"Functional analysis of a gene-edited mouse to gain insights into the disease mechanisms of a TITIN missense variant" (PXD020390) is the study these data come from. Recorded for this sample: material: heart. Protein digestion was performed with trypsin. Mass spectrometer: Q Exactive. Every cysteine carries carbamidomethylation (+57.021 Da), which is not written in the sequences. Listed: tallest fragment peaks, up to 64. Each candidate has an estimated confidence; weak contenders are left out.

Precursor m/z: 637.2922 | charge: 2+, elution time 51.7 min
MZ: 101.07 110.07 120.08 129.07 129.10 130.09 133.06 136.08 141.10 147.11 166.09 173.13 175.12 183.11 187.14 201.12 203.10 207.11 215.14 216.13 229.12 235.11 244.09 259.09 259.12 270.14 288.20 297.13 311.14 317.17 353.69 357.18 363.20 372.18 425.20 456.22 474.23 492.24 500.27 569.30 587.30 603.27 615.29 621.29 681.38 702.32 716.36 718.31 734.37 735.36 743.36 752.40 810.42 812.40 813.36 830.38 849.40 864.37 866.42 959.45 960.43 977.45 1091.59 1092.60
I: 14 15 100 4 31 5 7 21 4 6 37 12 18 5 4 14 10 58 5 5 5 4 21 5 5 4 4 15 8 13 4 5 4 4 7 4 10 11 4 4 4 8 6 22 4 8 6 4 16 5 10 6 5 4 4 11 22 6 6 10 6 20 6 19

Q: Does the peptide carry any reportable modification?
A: None to report.

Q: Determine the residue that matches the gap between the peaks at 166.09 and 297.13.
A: The gap is 131.04, which matches methionine (M), residue mass 131.04.

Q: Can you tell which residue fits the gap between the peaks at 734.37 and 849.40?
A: The step is 115.03; aspartate (D) has residue mass 115.03 and matches it.

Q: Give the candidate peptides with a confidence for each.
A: FSKEEIDQMF (0.99)

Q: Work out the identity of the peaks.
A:
immonium F: 120.08
a2: 207.11
y1: 166.09
b7: 849.40
b5: 621.29
internal-DQ: 244.09
b8: 977.45
b6: 734.37
y2: 297.13
immonium Q: 101.07
internal-ID-28: 201.12
b4: 492.24
b8-18: 959.45
b5-18: 603.27
b5^2: 311.14
b7^2: 425.20
b6-18: 716.36
b8-17: 960.43
internal-SK: 216.13
internal-EE: 259.09
internal-ID: 229.12
internal-IDQ: 357.18
internal-EEI: 372.18
b2: 235.11
b3: 363.20
internal-KEEI: 500.27

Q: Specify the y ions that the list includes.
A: y1 and y2.

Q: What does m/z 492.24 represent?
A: At m/z 492.24: b4, corresponding to the first 4 residues (FSKE), charge 1+.